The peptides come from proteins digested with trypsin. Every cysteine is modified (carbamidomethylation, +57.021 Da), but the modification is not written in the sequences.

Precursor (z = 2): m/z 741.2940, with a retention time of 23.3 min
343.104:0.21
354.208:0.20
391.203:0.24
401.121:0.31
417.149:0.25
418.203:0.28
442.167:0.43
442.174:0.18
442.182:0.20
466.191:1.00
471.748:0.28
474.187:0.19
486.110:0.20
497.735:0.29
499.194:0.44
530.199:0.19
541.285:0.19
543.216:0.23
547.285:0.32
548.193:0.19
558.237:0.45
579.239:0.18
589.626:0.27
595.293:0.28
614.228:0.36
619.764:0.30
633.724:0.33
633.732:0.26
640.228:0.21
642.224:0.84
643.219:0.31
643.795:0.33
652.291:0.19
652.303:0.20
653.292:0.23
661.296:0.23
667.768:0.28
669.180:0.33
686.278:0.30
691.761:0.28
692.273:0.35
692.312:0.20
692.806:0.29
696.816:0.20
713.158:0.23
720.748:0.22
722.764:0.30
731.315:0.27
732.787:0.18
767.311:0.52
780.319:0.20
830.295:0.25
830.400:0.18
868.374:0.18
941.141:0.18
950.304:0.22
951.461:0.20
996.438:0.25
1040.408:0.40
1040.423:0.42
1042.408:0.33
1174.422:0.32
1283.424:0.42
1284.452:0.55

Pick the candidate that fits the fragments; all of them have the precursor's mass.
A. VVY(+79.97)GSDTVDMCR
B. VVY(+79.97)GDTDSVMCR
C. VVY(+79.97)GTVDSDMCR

Candidate B.

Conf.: firm, 99%
Peak annotations:
442.174,b3
466.191,y3
499.194,b4
614.228,b5
633.724,y10-NH3(2+)
642.224,y10(2+)
652.291,y5
691.761,y11(2+)
692.312,parent-H3PO4(2+)
732.787,parent-NH3(2+)
767.311,y6
830.295,b7
868.374,y7
1040.408,y9
1283.424,y10